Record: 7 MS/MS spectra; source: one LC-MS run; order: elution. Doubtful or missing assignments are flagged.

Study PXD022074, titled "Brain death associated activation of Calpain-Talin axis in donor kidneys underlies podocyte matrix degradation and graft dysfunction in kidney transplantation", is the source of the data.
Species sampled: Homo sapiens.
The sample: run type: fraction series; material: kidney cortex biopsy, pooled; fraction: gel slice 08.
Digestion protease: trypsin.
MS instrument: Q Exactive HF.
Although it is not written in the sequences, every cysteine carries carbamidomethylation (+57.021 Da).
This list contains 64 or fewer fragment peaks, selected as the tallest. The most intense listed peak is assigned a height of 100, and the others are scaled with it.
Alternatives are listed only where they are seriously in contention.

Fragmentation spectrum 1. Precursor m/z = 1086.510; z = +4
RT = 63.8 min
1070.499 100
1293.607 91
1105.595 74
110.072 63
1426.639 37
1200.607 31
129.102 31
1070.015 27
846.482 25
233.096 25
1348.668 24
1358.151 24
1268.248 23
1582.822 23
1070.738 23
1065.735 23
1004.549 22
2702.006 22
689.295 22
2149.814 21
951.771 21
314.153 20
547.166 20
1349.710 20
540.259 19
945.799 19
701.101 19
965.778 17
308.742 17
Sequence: MTVAHM[Oxidation]WFDNQIHEADTTENQSGVSFDKTSATWLALSR via the M+2 peak
Assignment confidence: 40%
Also possible: MTVAHM[Oxidation]WFDNQIHEADTTEN[Deamidated]QSGVSFDKTSATWLALSR via the M+1 peak, 15%
Peak assignments for the first candidate: 1105.595 -> y10, 110.072 -> Imm-H, 846.482 -> y7, 233.096 -> b2, 1582.822 -> y14, 1004.549 -> y9, 689.295 -> b11++, 314.153 -> b3-H2O, 540.259 -> b5

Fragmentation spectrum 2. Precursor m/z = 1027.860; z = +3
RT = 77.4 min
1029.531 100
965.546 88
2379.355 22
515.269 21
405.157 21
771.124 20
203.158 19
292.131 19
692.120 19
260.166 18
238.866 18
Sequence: YQALGAELNVLPFCSQFIPM[Oxidation]EIISAPR via the M+1 peak
Assignment confidence: 45%
Also possible: YQALGAELN[Deamidated]VLPFCSQFIPM[Oxidation]EIISAPR, 5%
Peak assignments for the first candidate: 1029.531 -> y9, 965.546 -> y9-CH4SO, 515.269 -> y9++, 405.157 -> PFC internal, 292.131 -> b2

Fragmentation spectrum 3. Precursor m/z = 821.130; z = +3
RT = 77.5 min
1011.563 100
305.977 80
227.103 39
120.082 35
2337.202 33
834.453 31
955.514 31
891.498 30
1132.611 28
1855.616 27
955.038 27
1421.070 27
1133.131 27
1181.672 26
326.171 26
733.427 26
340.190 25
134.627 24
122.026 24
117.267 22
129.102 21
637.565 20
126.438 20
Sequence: VPEILQLSDALRDNILPELGVR via the M+1 peak
Assignment confidence: 30%
Also possible: n/a
Peak assignments: 1011.563 -> y18++, 834.453 -> y15++, 955.038 -> y17++, 326.171 -> b3, 733.427 -> y13++

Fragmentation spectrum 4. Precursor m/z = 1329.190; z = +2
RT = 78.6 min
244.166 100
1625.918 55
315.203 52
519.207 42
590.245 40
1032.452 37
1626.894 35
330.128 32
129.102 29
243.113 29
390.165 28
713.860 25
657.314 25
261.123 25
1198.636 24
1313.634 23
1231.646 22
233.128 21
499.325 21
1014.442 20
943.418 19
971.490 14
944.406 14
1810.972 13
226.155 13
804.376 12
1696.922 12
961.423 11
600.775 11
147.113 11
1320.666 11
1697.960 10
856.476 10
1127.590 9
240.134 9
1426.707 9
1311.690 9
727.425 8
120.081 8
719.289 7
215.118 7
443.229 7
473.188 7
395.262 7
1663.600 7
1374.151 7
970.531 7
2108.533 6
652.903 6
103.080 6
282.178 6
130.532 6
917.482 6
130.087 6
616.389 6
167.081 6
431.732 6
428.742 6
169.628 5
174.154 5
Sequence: [Acetyl]-AFEEAEKNAPAIIFIDELDAIAPK
Assignment confidence: 90%
Also possible: n/a
Peak assignments: 244.166 -> y2, 1625.918 -> y15, 315.203 -> y3, 519.207 -> b4, 590.245 -> b5, 1032.452 -> b9, 330.128 -> EEA internal, 129.102 -> y1-H2O, 243.113 -> b2-H2O, 390.165 -> b3, 713.860 -> b13++, 657.314 -> b12++, 261.123 -> b2, 1313.634 -> b12, 1231.646 -> y11, 233.128 -> a2, 499.325 -> y5, 1014.442 -> b9-H2O, 943.418 -> b8-H2O, 971.490 -> y9, 944.406 -> b8-NH3, 1810.972 -> y17, 226.155 -> y2-H2O, 1696.922 -> y16, 961.423 -> b8, 147.113 -> y1, 1320.666 -> prec-NH3++, 856.476 -> y8, 240.134 -> APA internal, 1426.707 -> b13, 727.425 -> y7, 120.081 -> Imm-F, 719.289 -> b6, 473.188 -> DELD internal, 395.262 -> PAII internal, 282.178 -> PAI internal, 130.087 -> y1-NH3

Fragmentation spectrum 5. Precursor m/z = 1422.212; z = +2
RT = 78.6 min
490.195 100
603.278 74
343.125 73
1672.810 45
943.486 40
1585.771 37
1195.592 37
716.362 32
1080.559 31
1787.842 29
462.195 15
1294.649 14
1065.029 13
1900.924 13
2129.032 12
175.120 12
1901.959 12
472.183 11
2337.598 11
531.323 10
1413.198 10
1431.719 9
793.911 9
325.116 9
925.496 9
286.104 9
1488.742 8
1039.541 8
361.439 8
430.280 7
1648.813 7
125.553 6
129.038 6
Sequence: [Acetyl]-DGAGFLINLIDSPGHVDFSSEVTAALR
Assignment confidence: 90%
Also possible: n/a
Peak assignments: 490.195 -> b5, 603.278 -> b6, 343.125 -> b4, 1672.810 -> y16, 943.486 -> b9, 1585.771 -> y15, 1195.592 -> y11, 716.362 -> b7, 1080.559 -> y10, 1787.842 -> y17, 462.195 -> a5, 1294.649 -> y12, 1900.924 -> y18, 175.120 -> y1, 472.183 -> b5-H2O, 531.323 -> y5, 1413.198 -> prec-H2O++, 1431.719 -> y13, 325.116 -> b4-H2O, 925.496 -> b9-H2O, 286.104 -> b3, 1488.742 -> y14, 1039.541 -> b10-NH3, 430.280 -> y4, 1648.813 -> b16

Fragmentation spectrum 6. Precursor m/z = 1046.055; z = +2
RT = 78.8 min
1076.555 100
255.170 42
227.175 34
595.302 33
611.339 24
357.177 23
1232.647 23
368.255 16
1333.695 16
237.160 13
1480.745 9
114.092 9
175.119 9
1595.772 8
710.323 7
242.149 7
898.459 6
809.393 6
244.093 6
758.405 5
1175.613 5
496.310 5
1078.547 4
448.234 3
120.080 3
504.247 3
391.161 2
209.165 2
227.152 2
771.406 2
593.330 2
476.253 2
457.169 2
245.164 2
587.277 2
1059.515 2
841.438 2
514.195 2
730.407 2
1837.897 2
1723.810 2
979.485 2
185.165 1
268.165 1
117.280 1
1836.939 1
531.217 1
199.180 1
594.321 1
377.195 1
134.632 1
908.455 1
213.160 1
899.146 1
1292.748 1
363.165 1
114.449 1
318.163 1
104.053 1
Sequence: [Acetyl]-VILQDFTGVPAVVDFAAMR
Assignment confidence: 85%
Also possible: n/a
Peak assignments: 1076.555 -> y10, 255.170 -> b2, 227.175 -> a2, 595.302 -> y5, 611.339 -> b5, 357.177 -> LQD internal, 1232.647 -> y12, 368.255 -> b3, 1333.695 -> y13, 237.160 -> b2-H2O, 1480.745 -> y14, 114.092 -> a1, 175.119 -> y1, 1595.772 -> y15, 710.323 -> y6, 242.149 -> LQ internal, 898.459 -> b8-H2O, 809.393 -> y7, 244.093 -> QD internal, 758.405 -> b6, 1175.613 -> y11, 496.310 -> b4, 448.234 -> y4, 120.080 -> Imm-F, 504.247 -> LQDF internal, 391.161 -> QDF internal, 593.330 -> b5-H2O, 1059.515 -> y10-NH3, 841.438 -> b7-H2O, 730.407 -> a6, 979.485 -> y9, 268.165 -> VPA internal, 1836.939 -> y17, 594.321 -> b5-NH3, 377.195 -> y3, 908.455 -> y8, 104.053 -> Imm-M

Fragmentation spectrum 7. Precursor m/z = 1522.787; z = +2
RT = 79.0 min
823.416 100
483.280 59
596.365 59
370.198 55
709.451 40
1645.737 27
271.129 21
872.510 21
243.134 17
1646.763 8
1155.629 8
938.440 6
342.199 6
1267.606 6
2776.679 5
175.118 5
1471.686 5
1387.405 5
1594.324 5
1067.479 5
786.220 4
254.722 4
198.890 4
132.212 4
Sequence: [Acetyl]-DLVILLYETALLSSGFSLEDPQTHANR
Assignment confidence: 90%
Also possible: n/a
Peak assignments: 823.416 -> y7, 483.280 -> b4, 596.365 -> b5, 370.198 -> b3, 709.451 -> b6, 1645.737 -> y15, 271.129 -> b2, 872.510 -> b7, 243.134 -> a2, 1155.629 -> b10-H2O, 938.440 -> y8, 342.199 -> a3, 1267.606 -> y11, 175.118 -> y1, 1471.686 -> y13, 1067.479 -> y9